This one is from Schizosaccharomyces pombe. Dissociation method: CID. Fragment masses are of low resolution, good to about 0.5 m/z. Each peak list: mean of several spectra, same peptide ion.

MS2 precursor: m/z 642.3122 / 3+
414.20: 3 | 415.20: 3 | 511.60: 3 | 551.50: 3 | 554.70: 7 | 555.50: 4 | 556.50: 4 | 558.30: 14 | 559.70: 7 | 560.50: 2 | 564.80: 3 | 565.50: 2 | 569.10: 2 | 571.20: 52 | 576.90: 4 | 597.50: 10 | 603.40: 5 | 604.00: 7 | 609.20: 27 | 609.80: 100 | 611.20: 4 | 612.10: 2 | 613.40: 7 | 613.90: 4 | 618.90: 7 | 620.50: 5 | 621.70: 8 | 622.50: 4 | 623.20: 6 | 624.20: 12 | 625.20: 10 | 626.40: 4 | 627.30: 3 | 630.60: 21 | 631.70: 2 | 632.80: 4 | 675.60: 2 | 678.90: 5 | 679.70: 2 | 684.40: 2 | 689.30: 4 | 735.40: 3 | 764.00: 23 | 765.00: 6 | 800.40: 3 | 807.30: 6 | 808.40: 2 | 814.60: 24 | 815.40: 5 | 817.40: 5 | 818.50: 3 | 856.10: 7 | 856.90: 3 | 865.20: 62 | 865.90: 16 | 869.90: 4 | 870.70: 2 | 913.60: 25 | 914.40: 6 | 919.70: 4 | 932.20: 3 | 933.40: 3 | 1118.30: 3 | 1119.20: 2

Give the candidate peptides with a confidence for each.
VPTTGITHWDQMPENAK 99%

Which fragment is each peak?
[(865.20, "y15(2+)"), (571.20, "y15-H2O(3+)"), (913.60, "y16(2+)"), (814.60, "y14(2+)"), (764.00, "y13(2+)"), (558.30, "y5"), (807.30, "b8"), (817.40, "y7"), (678.90, "y11(2+)"), (689.30, "y6"), (735.40, "y12(2+)"), (818.50, "y7 iso1"), (808.40, "b8 iso1")]

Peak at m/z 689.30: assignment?
m/z 689.30 corresponds to y6, i.e. the last 6 residues (MPENAK), charge 1+.